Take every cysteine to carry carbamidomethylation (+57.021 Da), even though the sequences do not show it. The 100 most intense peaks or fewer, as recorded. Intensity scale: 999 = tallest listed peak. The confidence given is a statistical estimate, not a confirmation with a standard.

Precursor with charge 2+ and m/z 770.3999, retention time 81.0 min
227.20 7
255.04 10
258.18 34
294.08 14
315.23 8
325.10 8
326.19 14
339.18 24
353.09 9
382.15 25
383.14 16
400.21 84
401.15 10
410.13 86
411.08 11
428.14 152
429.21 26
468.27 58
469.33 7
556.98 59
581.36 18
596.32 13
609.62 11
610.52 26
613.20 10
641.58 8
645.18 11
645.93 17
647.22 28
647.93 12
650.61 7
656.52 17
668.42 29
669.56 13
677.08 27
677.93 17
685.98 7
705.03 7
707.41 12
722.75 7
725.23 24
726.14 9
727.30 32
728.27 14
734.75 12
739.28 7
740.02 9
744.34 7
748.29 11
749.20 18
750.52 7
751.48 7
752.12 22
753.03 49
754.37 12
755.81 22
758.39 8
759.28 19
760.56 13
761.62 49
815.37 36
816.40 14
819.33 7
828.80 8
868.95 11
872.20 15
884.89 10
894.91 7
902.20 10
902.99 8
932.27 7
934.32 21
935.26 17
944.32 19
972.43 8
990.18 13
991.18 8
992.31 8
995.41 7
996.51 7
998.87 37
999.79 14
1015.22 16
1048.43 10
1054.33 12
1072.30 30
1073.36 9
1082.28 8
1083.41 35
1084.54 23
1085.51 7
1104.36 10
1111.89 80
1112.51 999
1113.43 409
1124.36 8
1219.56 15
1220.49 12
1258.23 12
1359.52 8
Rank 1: GEAGIPAEFSIWTR[Label:13C(6)]
Estimated probability: 99%
Calculated monoisotopic mass: 1538.7825 Da; Mass error: +1.8 ppm; Bonds covered: 5 of 13; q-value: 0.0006; Source protein: Filamin-B (Flnb, Q80X90); Location: 2206-2219; Species: Mus musculus; Neutral mass: 1538.785 Da; Order taken from the database: G1-A3, G4-I5, P6-E8, S10-I11, W12-R14
Fragment annotation: 258.18 (b3), 400.21 (a5), 410.13 (b5-H2O), 411.08 (b5-H2O M+1), 428.14 (b5), 429.21 (b5 M+1), 468.27 (y3), 469.33 (y3 M+1), 556.98 (y9++), 668.42 (y5), 669.56 (y5 M+1), 725.23 (b8), 726.14 (b8 M+1), 815.37 (y6), 816.40 (y6 M+1), 1072.30 (b11), 1073.36 (b11 M+1), 1112.51 (y9), 1113.43 (y9 M+1)

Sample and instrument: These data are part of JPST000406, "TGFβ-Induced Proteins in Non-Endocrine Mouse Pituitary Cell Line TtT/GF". The sample was prepared from Mus musculus. The study asks which proteins are induced by TGFβ in the mouse pituitary cell line TtT/GF, which has folliculostellate and pericyte-like properties. SILAC was used: vehicle-treated cells in light medium were mixed with heavy-labelled cells treated with TGFβ or with the TGFβ receptor I inhibitor SB431542, in three experiments, with fractionated samples measured twice. Sample details: strain: TtT/GF; material: cultured cells; silac mix: vehicle (light) and TGFβ (heavy); fraction: fraction 4. Proteins were subjected to digestion with trypsin. The data come from LTQ Orbitrap. Fragments were measured at unit resolution, so match them within 0.5 m/z.